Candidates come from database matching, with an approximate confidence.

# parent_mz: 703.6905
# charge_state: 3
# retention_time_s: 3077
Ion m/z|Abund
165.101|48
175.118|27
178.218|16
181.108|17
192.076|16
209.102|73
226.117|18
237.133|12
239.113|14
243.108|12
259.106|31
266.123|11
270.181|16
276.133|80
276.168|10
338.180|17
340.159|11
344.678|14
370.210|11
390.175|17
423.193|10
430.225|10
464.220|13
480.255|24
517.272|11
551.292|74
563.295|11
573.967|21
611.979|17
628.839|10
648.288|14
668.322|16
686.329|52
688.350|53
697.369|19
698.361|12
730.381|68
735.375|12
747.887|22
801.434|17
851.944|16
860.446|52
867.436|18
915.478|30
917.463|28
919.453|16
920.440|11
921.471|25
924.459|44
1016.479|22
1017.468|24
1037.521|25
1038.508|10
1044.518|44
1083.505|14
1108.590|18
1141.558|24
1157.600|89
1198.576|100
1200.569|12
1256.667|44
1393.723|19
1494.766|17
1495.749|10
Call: FQNPQTHVIENLHAAAYR
Reliability: near certain
Modifications: none | Molecular formula: C94H141N29O27 | Mass error: -2.6 ppm | Cleavages seen: 14 of 17 | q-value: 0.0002 | From protein: Cytochrome b-c1 complex subunit 2, mitochondrial (UQCRC2, P22695) | Taxon: Homo sapiens | Order taken from the database: F1-Q2, P4-Q5
What each peak is:
ion	m/z
y1	175.118
int. HA-CO	181.108
int. HA	209.102
int. PQ	226.117
int. HV	237.133
int. TH	239.113
int. QN	243.108
b2-NH3	259.106
b2	276.133
y2	338.180
int. QNP	340.159
y6^2	344.678
b3	390.175
int. PQTH	464.220
y4	480.255
y5	551.292
int. PQTHV	563.295
y15^3	573.967
y16^3	611.979
y11^2	628.839
y6	688.350
y12^2	697.369
y13^2	747.887
y7	801.434
y15^2	860.446
y8	915.478
y16^2	917.463
y9	1044.518
y10	1157.600
y11	1256.667
y12	1393.723
y13	1494.766

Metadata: Species sampled: Homo sapiens. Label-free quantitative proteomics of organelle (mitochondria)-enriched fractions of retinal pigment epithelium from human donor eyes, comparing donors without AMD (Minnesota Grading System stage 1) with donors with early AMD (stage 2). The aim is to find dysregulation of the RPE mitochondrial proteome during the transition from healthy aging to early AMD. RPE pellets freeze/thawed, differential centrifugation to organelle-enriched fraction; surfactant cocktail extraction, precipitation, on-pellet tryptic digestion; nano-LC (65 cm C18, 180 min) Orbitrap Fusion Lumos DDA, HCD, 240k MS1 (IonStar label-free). Digestion protease: trypsin. Data acquired on Orbitrap Fusion Lumos.